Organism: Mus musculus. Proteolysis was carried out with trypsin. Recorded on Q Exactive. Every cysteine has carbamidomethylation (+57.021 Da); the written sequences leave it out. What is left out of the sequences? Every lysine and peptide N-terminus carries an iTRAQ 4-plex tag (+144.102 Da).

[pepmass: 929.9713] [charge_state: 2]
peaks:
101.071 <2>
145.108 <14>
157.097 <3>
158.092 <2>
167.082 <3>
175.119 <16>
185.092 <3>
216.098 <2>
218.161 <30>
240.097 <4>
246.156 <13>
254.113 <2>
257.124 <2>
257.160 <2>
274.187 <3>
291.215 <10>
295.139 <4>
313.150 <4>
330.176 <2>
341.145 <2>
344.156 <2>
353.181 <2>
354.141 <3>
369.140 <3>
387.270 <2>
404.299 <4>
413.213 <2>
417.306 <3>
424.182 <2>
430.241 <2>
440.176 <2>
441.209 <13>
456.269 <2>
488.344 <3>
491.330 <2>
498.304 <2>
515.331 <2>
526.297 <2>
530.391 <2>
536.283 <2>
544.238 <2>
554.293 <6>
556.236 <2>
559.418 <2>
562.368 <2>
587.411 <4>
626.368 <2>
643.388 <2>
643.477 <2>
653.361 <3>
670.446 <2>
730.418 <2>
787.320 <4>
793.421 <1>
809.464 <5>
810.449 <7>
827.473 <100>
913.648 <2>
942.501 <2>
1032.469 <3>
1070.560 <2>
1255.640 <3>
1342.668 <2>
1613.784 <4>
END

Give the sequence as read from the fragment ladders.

A precursor at m/z 929.9713 with charge 2+ means a neutral mass of 1857.928 Da.

From the C-terminus, the y series, with water plus one proton (19.018) as its origin:
y1 175.119: +156.101 = R
y2 274.187: +99.068 = V
y3 387.270: +113.083 = L/I
y4 515.331: +128.061 = Q
y5 643.388: +128.057 = Q
y6 730.418: +87.030 = S
y7 827.473: +97.055 = P
y8 942.501: +115.028 = D
y9 1070.560: +128.059 = Q
y11 1255.640: +185.080 = a gap consistent with A + N, or G + Q
y12 1342.668: +87.028 = S
y 1613.784: +271.116 = a gap consistent with D + R
Interval from the last y ion to the full peptide (MH+): 245.15 = T with the terminal +144.10

The b ladder begins at 1.007 (a proton) and is read from the N-terminus:
b1 246.156: +245.149 = T with the terminal +144.10
b3 430.241: +184.085 = a gap consistent with P + S
b 1032.469: +602.228 = an unread stretch

From b 430.241, y 1342.668 and the neutral mass: 87.03 = S

Partial sequence: T(184.085 Da)SS(185.080 Da)QDPSQQLVR. Any L could be I.

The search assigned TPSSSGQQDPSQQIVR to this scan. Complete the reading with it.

The gap of 184.085 is PS, calculated 184.085.
The gap of 185.080 is GQ, calculated 185.080.
The peptide's calculated mass is 1857.930 Da.

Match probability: 0.99
Marked peaks:
ion	m/z
Imm-Q	101.071
whole tag	145.108
PS-CO internal	157.097
y1-NH3	158.092
PS-H2O internal	167.082
y1	175.119
PS internal	185.092
SQ internal	216.098
a1	218.161
b1	246.156
QQ internal	257.124
y2-NH3	257.160
y2	274.187
PSQ-H2O internal	295.139
PSQ internal	313.150
QDP internal	341.145
SQQ internal	344.156
y3	387.270
b3	430.241
PSQQ internal	441.209
y4-NH3	498.304
y4	515.331
PSSSGQ internal	544.238
PSQQI internal	554.293
y5-NH3	626.368
y5	643.388
PSQQIV internal	653.361
y6	730.418
y7-H2O	809.464
y7-NH3	810.449
y7	827.473
y8	942.501
b9	1032.469
y9	1070.560
y11	1255.640
y12	1342.668
y15	1613.784